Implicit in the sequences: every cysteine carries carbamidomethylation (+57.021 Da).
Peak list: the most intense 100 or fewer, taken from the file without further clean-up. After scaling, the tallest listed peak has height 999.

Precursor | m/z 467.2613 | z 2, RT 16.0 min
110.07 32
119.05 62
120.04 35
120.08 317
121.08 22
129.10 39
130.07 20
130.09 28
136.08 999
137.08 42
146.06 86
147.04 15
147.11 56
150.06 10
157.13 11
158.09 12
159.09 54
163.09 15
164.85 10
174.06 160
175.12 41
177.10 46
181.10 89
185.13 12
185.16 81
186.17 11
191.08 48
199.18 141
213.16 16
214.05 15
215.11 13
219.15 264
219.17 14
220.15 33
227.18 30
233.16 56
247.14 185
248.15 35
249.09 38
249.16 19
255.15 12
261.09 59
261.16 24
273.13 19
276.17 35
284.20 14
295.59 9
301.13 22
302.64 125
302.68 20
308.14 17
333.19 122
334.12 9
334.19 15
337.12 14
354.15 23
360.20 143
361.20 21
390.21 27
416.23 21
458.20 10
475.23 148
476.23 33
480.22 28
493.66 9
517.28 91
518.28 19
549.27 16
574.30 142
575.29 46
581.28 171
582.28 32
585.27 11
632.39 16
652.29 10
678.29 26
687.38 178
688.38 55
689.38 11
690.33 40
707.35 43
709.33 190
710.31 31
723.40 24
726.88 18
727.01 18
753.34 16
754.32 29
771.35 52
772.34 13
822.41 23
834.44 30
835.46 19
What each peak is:
175.12 → y1
360.20 → y4
475.23 → y5
574.30 → y6
687.38 → y7
834.44 → y8
247.14 → b2
158.09 → y1-NH3
215.11 → y2-NH3
458.20 → y5-NH3
219.15 → a2
120.08 → imm. F
121.08 → imm. F+i
220.15 → a2+i
248.15 → b2+i
361.20 → y4+i
476.23 → y5+i
575.29 → y6+i
688.38 → y7+i
689.38 → y7+2i
Possible identities:
1) VFLVDGAGR	99%
Calculated monoisotopic mass: 932.5080 Da | Precursor mass error: +0.1 ppm | Share of listed intensity explained: 31% | Cleavages seen: 6 of 8 | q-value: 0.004 | Source protein: inorganic diphosphatase (LOC100829807, I1IET3) | Protein's organism: Brachypodium distachyon | Measured neutral mass: 932.508 Da
Probable second peptide in the scan: IIGFDNTR/2 at m/z 468.25, with b2 227.18, y2 276.17, b3 284.20, y3 390.21, y6 709.33, y7 822.41

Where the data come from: Organism of origin: Brachypodium distachyon. Sample details: material: leaf; health: healthy; extract: co-immunoprecipitation eluate, in-gel trypsin digest. Cleaved with trypsin. Measured on Q Exactive HF (HCD).